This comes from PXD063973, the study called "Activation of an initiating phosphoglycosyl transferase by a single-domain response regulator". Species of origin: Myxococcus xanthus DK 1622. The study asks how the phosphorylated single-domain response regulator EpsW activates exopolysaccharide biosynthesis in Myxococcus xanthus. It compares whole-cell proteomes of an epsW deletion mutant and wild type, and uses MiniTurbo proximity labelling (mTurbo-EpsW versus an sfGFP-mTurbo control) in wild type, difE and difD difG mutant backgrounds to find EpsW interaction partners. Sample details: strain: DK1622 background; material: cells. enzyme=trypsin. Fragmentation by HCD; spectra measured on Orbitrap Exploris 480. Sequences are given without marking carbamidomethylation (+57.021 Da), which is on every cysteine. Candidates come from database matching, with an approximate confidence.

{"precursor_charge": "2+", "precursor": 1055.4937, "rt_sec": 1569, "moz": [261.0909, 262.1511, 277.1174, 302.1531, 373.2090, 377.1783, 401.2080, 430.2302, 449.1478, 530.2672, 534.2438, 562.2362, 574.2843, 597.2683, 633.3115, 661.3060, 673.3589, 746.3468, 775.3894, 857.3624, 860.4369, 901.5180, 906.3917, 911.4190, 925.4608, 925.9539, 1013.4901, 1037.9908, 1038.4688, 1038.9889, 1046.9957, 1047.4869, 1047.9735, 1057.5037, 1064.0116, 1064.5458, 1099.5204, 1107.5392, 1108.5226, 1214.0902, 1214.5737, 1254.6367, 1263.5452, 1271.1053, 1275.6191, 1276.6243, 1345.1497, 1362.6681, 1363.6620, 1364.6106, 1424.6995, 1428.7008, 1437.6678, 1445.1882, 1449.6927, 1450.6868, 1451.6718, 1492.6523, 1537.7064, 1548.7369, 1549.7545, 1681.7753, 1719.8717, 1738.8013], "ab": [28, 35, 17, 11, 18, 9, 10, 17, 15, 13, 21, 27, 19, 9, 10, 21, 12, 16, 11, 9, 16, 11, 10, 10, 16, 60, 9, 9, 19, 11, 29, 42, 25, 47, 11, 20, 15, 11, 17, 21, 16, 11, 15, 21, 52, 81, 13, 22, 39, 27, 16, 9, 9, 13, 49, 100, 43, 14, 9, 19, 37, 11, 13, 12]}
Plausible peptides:
1. MEMGLVSSPAPVSEVGSGPEK + a sodium ion in place of a proton (+21.982 Da) (site open), highly likely, 90%
Protein: PspA/IM30 family protein (MXAN_5703, Q1D0I2)
Species: Myxococcus xanthus
Matched peaks: b2 (261.0909); internal-MGL (302.1531); y3 (373.2090); y4 (430.2302); b4 (449.1478); a5 (534.2438); b5 (562.2362); y6 (574.2843); a6 (633.3115); b6 (661.3060); y7 (673.3589); y9 (911.4190); y19^2 (925.4608); p-NH3^2 (1046.9957); y11 (1107.5392); y13 (1275.6191); y14 (1362.6681); y15 (1449.6927); y16 (1548.7369)